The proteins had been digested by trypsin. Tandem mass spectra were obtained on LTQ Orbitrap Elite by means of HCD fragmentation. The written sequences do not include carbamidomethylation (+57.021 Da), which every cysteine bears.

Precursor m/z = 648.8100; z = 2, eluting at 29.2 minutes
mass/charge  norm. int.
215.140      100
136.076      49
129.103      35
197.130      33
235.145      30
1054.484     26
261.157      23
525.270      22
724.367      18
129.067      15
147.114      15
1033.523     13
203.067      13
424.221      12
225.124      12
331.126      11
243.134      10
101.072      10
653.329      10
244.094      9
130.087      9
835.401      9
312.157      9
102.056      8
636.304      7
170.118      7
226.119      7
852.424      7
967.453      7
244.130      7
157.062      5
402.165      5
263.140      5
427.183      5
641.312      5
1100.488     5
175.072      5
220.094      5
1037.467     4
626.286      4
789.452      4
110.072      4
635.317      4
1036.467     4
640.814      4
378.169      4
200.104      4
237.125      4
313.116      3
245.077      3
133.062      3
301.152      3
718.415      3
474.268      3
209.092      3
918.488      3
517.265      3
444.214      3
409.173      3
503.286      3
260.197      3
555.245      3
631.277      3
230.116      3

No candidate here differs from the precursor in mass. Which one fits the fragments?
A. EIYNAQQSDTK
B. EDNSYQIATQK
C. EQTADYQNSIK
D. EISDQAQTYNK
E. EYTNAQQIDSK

The answer is D.

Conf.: very strong
Fragment annotation:
mz,ion
101.072,Q immonium
102.056,a1
129.103,y1-H2O
130.087,y1-NH3
136.076,Y immonium
147.114,y1
175.072,int(SD-CO)
200.104,int(QA)
203.067,int(SD)
215.140,a2
225.124,b2-H2O
230.116,int(QT)
243.134,b2
244.094,int(DQ)
244.130,y2-NH3
261.157,y2
301.152,int(AQT)
312.157,b3-H2O
313.116,int(SDQ-H2O)
331.126,int(SDQ)
402.165,int(SDQA)
424.221,y3
427.183,b4-H2O
444.214,int(ISDQ)
525.270,y4
555.245,b5-H2O
626.286,b6-H2O
635.317,y5-H2O
636.304,y5-NH3
653.329,y5
724.367,y6
835.401,y7-NH3
852.424,y7
967.453,y8
1036.467,b9
1037.467,y9-NH3
1054.484,y9